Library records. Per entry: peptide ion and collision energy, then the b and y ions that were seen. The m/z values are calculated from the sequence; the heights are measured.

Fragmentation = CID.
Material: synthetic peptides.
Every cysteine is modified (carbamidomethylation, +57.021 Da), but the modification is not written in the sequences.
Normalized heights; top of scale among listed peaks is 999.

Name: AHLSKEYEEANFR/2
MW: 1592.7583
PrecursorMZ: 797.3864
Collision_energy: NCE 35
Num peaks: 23
322.187 410 y2
333.682 30 b6(2+)
409.219 110 b4
436.230 50 y3
507.267 310 y4
537.314 120 b5
593.280 50 y9(2+)
636.310 330 y5
666.357 150 b6
693.338 559 y11(2+)
710.331 30 b12(2+)
761.868 290 y12(2+)
765.353 360 y6
829.420 100 b7
928.416 709 y7
958.463 230 b8
1057.458 929 y8
1087.505 210 b9
1158.543 80 b10
1185.553 390 y9
1272.585 999 y10
1385.670 589 y11
1419.654 50 b12

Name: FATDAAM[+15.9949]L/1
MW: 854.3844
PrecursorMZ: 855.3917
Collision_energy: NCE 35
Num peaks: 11
279.137 70 y2
320.160 40 b3
350.174 70 y3
421.212 70 y4
435.187 70 b4
506.225 160 b5
536.238 130 y5
577.262 500 b6
637.286 350 y6
708.323 50 y7
724.297 999 b7

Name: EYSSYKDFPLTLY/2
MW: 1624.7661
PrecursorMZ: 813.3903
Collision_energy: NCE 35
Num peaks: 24
295.165 213 y2
396.213 128 y3
467.177 21 b4
510.719 42 b8(2+)
559.245 42 b9(2+)
580.305 21 y9(2+)
606.350 638 y5
623.821 42 y10(2+)
630.241 106 b5
666.311 553 b11(2+)
667.337 149 y11(2+)
722.853 999 b12(2+)
748.869 276 y12(2+)
753.418 85 y6
758.336 128 b6
873.362 85 b7
996.540 128 y8
1020.431 510 b8
1117.484 64 b9
1159.603 21 y9
1230.568 255 b10
1246.635 21 y10
1331.615 361 b11
1333.667 170 y11

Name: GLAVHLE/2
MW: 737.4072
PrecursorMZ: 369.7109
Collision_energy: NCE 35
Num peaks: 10
171.113 320 b2
242.150 90 b3
261.145 10 y2
284.658 30 y5(2+)
341.218 40 b4
398.203 50 y3
478.277 10 b5
497.272 200 y4
568.309 999 y5
591.361 20 b6

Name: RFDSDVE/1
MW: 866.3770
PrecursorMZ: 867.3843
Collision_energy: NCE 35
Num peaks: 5
304.177 20 b2
419.204 240 b3
506.236 40 b4
621.263 999 b5
720.331 130 b6

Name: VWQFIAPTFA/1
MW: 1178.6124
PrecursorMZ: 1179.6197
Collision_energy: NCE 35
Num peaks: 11
435.224 70 y4
506.261 120 y5
561.282 40 b4
619.345 40 y6
674.366 120 b5
745.403 899 b6
766.413 40 y7
842.456 20 b7
894.472 40 y8
943.504 100 b8
1090.572 999 b9

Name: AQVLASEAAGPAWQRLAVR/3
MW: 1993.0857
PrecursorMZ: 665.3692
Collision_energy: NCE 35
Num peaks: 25
200.103 40 b2
299.171 90 b3
371.738 10 y6(2+)
412.255 40 b4
464.777 20 y7(2+)
483.293 50 b5
500.296 50 y8(2+)
548.822 80 y9(2+)
570.325 30 b6
577.333 390 y10(2+)
612.852 130 y11(2+)
614.410 20 y5
648.370 160 y12(2+)
699.367 30 b7
712.891 110 y13(2+)
742.468 10 y6
756.408 370 y14(2+)
770.404 40 b8
791.926 500 y15(2+)
825.442 20 b16(2+)
841.441 120 b9
848.468 799 y16(2+)
860.960 20 b17(2+)
898.463 999 b10
962.032 10 y18(2+)

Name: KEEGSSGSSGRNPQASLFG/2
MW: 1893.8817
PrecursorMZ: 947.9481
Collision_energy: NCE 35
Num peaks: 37
387.187 20 b3
495.262 10 y9(2+)
531.241 20 b5
588.766 20 b12(2+)
618.273 20 b6
637.292 20 b13(2+)
675.294 20 b7
701.321 120 b14(2+)
719.372 160 y7
726.347 10 y15(2+)
736.840 330 b15(2+)
754.858 20 y16(2+)
762.326 100 b8
780.356 210 b16(2+)
819.379 170 y17(2+)
833.415 20 y8
836.898 859 b17(2+)
849.358 30 b9
883.901 150 y18(2+)
906.380 20 b10
910.432 999 b18(2+)
989.516 30 y9
1046.538 90 y10
1062.481 90 b11
1133.570 100 y11
1176.524 260 b12
1220.602 70 y12
1273.577 40 b13
1277.623 110 y13
1364.655 90 y14
1401.635 60 b14
1451.687 30 y15
1472.672 50 b15
1508.709 150 y16
1559.704 10 b16
1637.751 80 y17
1766.794 40 y18

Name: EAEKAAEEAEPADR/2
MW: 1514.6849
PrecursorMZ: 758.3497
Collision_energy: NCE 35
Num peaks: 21
290.146 20 y2
330.130 30 b3
361.183 10 y3
458.236 799 y4
494.223 30 y9(2+)
529.262 140 b5
587.278 230 y5
593.789 280 y11(2+)
600.299 110 b6
658.315 470 y6
693.828 150 y13(2+)
729.341 200 b7
787.358 370 y7
858.384 120 b8
916.401 360 y8
929.421 100 b9
987.438 699 y9
1058.475 999 y10
1186.570 30 y11
1226.554 20 b12
1341.580 120 b13

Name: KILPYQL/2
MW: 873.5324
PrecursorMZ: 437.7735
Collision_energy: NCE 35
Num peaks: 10
132.102 51 y1
242.186 51 b2
260.160 26 y2
355.270 999 b3
372.226 359 b6(2+)
423.224 51 y3
520.277 999 y4
615.386 77 b5
633.361 77 y5
743.445 333 b6

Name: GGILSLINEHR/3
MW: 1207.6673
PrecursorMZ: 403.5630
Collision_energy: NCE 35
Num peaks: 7
228.134 100 b3
334.677 40 y5(2+)
341.218 60 b4
391.219 60 y6(2+)
434.735 539 y7(2+)
491.277 999 y8(2+)
547.819 80 y9(2+)

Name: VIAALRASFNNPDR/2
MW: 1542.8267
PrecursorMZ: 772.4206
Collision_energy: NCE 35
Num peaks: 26
284.197 50 b3
290.146 10 y2
355.234 50 b4
387.199 100 y3
468.318 30 b5
501.242 50 y4
538.765 40 y9(2+)
579.325 20 b11(2+)
595.307 40 y10(2+)
615.284 70 y5
624.419 170 b6
627.851 20 b12(2+)
630.826 50 y11(2+)
666.344 80 y12(2+)
685.365 50 b13(2+)
695.456 40 b7
722.886 70 y13(2+)
762.353 110 y6
782.488 50 b8
849.385 220 y7
920.422 460 y8
929.557 80 b9
1043.600 170 b10
1157.643 440 b11
1254.695 30 b12
1369.722 999 b13